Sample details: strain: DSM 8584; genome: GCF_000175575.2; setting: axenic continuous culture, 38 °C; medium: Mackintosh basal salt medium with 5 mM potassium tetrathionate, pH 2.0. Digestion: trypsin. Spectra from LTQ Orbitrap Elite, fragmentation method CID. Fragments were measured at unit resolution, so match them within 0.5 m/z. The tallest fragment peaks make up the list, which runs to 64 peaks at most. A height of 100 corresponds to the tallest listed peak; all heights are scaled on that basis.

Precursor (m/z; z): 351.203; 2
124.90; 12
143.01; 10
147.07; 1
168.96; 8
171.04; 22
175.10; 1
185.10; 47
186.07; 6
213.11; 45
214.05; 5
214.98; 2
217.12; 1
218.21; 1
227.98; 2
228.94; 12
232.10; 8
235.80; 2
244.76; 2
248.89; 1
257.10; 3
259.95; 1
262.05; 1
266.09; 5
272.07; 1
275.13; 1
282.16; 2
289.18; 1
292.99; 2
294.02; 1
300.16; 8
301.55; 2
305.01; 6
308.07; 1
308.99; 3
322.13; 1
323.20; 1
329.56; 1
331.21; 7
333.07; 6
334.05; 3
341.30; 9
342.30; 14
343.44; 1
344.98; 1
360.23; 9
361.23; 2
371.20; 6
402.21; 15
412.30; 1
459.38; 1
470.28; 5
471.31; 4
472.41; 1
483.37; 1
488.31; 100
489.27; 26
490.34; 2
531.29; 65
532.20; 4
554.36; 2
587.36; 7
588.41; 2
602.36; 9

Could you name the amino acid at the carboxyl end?
R = arginine.

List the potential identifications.
VAEAVGR (prob. 0.99)

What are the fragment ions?
143.01 a2, 171.04 b2, 232.10 y2, 300.16 b3, 331.21 y3, 342.30 parent-H2O^2+, 371.20 b4, 402.21 y4, 470.28 b5, 531.29 y5, 532.20 y5 13C, 602.36 y6

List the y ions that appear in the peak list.
y2, y3, y4, y5 and y6.